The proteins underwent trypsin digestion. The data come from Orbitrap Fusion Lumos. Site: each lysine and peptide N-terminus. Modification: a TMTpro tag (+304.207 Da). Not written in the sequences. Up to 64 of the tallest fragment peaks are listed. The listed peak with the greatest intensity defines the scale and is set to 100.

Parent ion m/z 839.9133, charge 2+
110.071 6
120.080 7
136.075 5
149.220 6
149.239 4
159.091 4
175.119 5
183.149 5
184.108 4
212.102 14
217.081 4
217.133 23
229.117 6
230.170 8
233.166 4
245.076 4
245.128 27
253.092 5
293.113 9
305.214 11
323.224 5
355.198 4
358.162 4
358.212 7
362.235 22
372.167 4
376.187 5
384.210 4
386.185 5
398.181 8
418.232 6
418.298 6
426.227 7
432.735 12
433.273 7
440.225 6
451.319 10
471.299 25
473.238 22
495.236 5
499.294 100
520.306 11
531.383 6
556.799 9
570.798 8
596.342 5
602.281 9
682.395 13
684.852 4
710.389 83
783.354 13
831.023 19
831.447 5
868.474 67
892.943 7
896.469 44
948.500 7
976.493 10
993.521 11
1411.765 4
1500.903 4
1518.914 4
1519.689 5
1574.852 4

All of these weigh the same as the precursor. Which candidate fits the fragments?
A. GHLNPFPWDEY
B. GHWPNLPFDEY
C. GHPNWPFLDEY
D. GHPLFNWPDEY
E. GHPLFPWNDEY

Choose C, GHPNWPFLDEY. b and y ion matches: 3 for A, 5 for B, 9 for C, 4 for D and 4 for E.

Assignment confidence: 99%
Peak annotations: 499.294 (b2) | 710.389 (b4) | 868.474 (a5) | 896.469 (b5) | 245.128 (internal PF) | 471.299 (a2) | 217.133 (internal PF-CO) | 473.238 (internal PFLD) | 362.235 (b1) | 212.102 (internal PN) | 783.354 (y6) | 682.395 (a4) | 305.214 (tag ion) | 993.521 (b6) | 976.493 (b6-NH3) | 602.281 (internal PFLDE) | 293.113 (y2-H2O) | 398.181 (internal PNW) | 570.798 (b7++) | 120.080 (Imm-F) | 358.212 (internal PFL) | 440.225 (b5-NH3++) | 229.117 (internal LD) | 110.071 (Imm-H) | 495.236 (internal PNWP) | 596.342 (b3) | 136.075 (Imm-Y) | 376.187 (internal FLD) | 184.108 (internal PN-CO) | 159.091 (Imm-W) | 684.852 (b9++) | 217.081 (internal DE-CO) | 245.076 (internal DE) | 358.162 (internal LDE)